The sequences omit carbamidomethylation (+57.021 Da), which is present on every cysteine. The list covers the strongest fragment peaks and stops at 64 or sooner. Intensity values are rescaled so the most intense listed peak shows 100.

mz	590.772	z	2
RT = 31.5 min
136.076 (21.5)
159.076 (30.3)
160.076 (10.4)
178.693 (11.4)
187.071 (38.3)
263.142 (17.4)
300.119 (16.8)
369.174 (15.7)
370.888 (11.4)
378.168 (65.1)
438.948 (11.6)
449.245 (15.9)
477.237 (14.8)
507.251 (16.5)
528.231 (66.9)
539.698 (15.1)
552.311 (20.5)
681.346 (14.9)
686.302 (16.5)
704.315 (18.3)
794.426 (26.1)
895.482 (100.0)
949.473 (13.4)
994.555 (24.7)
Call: VYDVPSDIDAS
Certainty: 75%
Observed mass: 1179.529 Da
Peak assignments:
136.076 (21.5) <imm Y>
159.076 (30.3) <y2-H2O>
160.076 (10.4) <?>
178.693 (11.4) <?>
187.071 (38.3) <?>
263.142 (17.4) <b2>
300.119 (16.8) <internal PSD>
369.174 (15.7) <?>
370.888 (11.4) <?>
378.168 (65.1) <b3>
438.948 (11.6) <?>
449.245 (15.9) <?>
477.237 (14.8) <b4>
507.251 (16.5) <?>
528.231 (66.9) <internal PSDID>
539.698 (15.1) <?>
552.311 (20.5) <?>
681.346 (14.9) <?>
686.302 (16.5) <y7-H2O>
704.315 (18.3) <y7>
794.426 (26.1) <?>
895.482 (100.0) <?>
949.473 (13.4) <?>
994.555 (24.7) <?>

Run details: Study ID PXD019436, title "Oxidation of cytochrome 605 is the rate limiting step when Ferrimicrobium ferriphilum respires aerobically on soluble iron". In terms of species, the sample is from Ferrimicrobium acidiphilum DSM 19497. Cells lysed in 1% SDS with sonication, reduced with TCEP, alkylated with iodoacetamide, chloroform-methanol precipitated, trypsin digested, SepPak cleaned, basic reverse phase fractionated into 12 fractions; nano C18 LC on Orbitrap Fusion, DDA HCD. The sample: strain: DSM 19497; material: cells. The peptides result from digestion with trypsin. Instrument and fragmentation method: Orbitrap Fusion, HCD.